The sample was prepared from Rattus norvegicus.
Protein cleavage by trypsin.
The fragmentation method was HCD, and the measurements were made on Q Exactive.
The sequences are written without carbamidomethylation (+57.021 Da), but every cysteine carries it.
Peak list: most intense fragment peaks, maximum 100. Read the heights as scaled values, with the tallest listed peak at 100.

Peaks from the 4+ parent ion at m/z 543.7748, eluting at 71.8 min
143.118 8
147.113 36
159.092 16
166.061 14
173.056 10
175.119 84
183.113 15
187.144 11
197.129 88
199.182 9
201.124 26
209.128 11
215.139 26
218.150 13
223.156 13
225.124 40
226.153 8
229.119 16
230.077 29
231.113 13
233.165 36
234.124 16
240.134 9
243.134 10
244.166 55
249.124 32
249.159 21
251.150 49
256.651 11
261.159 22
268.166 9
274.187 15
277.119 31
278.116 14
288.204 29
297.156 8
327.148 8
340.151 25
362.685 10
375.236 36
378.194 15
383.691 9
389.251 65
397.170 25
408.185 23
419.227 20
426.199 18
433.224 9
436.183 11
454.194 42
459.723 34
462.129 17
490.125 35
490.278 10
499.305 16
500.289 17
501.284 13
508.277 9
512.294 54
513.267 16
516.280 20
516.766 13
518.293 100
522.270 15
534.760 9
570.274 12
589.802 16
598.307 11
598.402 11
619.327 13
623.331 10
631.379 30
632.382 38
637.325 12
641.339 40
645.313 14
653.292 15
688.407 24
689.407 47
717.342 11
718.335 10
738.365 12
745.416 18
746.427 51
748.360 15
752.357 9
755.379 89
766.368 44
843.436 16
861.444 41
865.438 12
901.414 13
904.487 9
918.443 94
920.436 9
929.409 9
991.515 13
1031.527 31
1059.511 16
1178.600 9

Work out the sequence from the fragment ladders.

The precursor at m/z 543.7748, charge 4+, has a neutral mass of 2171.070 Da.

The y ions, taken from the C-terminus, build up from water plus a proton (19.018):
y1 175.119: +156.101 = R
y2 274.187: +99.068 = V
y3 375.236: +101.049 = T
y4 512.294: +137.058 = H
y5 641.339: +129.045 = E
y6 755.379: +114.040 = N
y7 918.443: +163.064 = Y
y8 1031.527: +113.084 = L/I
y9 1178.600: +147.073 = F
What remains between the final y ion and the whole peptide (MH+)? 993.48 = a stretch of undetermined residues

b ions, from the N-terminus, starting at a proton (1.007):
b2 251.150: +250.143 = a gap consistent with H + L/I
b(n) 637.325: +386.175 = a stretch of undetermined residues
b(n) 766.368: +129.043 = E
b(n) 865.438: +99.070 = V

Given the precursor mass, the b ion at 865.438 and the y ion at 1178.600 break bonds that are 129.05 apart: E

Together the steps give {250.143}{386.175}EVEFLYNEHTVR, with each open stretch written as its mass. Read L as L or I.

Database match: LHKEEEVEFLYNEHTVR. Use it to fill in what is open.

250.143: LH, 250.143 by calculation
386.175: KEE, 386.180 by calculation
Total: 2171.065 Da calculated, 2171.070 Da from the precursor.

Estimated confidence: 99%
Annotation: y1 (175.119) | a2 (223.156) | b2 (251.150) | y4++ (256.651) | y2 (274.187) | y3 (375.236) | y6++ (378.194) | b6++ (383.691) | b7++ (433.224) | y7++ (459.723) | b4-H2O (490.278) | y4 (512.294) | y9++ (589.802) | y5-H2O (623.331) | b5 (637.325) | y5 (641.339) | y10-H2O++ (645.313) | b6-H2O (748.360) | y6 (755.379) | b6 (766.368) | b7 (865.438) | y7-NH3 (901.414) | y7 (918.443) | y8 (1031.527) | y9 (1178.600)